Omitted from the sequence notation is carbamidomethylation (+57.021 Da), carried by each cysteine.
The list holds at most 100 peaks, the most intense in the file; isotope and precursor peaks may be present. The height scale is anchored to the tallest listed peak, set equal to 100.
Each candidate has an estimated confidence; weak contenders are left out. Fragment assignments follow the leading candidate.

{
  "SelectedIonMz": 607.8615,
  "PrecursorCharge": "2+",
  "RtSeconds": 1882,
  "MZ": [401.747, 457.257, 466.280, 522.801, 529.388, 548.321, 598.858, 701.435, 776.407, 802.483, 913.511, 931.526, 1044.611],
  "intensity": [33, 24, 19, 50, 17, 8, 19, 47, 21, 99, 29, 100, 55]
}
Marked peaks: 529.388 y4+, 701.435 y6+, 802.483 y7+, 401.747 y7++, 931.526 y8+, 1044.611 y9+, 913.511 y8-H2O+, 457.257 y8-H2O++, 598.858 prec-H2O++
Best candidate: GLLETGDKILR 0.99
PTMs: none; Elemental formula: C53H95N15O17; Calculated monoisotopic mass: 1213.7030 Da; Error: +4.5 ppm; Share of listed intensity explained: 81%; Bond coverage: 5 of 10; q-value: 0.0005; Residues the ladder does not order: G1-L2, G6-D7, K8-R11

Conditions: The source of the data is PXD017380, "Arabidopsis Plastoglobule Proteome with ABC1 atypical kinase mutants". Origin (species): Arabidopsis thaliana. Sample conditions: strain: Col-0; time: 2.5 weeks growth; medium: soil, 16 hour photoperiod. Protein cleavage by trypsin. The peptides were measured on Q Exactive.